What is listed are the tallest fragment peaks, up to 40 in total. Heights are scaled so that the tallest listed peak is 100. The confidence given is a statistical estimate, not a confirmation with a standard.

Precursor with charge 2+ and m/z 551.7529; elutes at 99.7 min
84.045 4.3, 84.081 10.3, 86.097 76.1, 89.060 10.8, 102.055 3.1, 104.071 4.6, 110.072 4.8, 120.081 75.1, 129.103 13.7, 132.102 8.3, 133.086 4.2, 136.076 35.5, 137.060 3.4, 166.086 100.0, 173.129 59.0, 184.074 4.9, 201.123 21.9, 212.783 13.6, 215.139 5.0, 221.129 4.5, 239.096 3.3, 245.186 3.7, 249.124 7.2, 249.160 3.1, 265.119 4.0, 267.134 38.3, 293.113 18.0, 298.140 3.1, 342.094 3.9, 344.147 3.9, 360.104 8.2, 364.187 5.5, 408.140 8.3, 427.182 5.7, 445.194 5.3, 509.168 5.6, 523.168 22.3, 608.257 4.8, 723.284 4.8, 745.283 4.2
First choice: SLYEDDITF
Assignment confidence: 0.99
Could also be: none
Modified residues: none
Chemical formula: C50H71N9O19
Source protein: Zinc transporter ZIP4 (SLC39A4, Q6P5W5)
Protein's organism: Homo sapiens
Order not fixed by the main ion series: S1-L2, E4-D5
Identified fragments: {"y1": 166.086, "imm L/I": 86.097, "imm F": 120.081, "a2": 173.129, "y2": 267.134, "imm Y": 136.076, "internal-YEDD": 523.168, "b2": 201.123, "internal-YE": 293.113, "internal-YED": 408.140, "internal-EDD": 360.104, "y2-H2O": 249.124, "b3": 364.187, "internal-DDIT": 445.194, "internal-IT": 215.139, "b6": 723.284, "b5": 608.257, "imm E-H2O": 84.045, "internal-YE-CO": 265.119, "internal-EDD-H2O": 342.094, "internal-DDI": 344.147, "imm E": 102.055}

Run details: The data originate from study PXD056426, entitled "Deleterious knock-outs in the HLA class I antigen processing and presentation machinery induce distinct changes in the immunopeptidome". Sample source (organism): Homo sapiens. The sample: strain: HAP1; material: cultured cells; extract: HLA class I immunopeptides (W6/32 immunoprecipitation). Keep in mind that nobody digested this sample with a protease before measuring it. MS/MS on Q Exactive HF, fragmentation by HCD.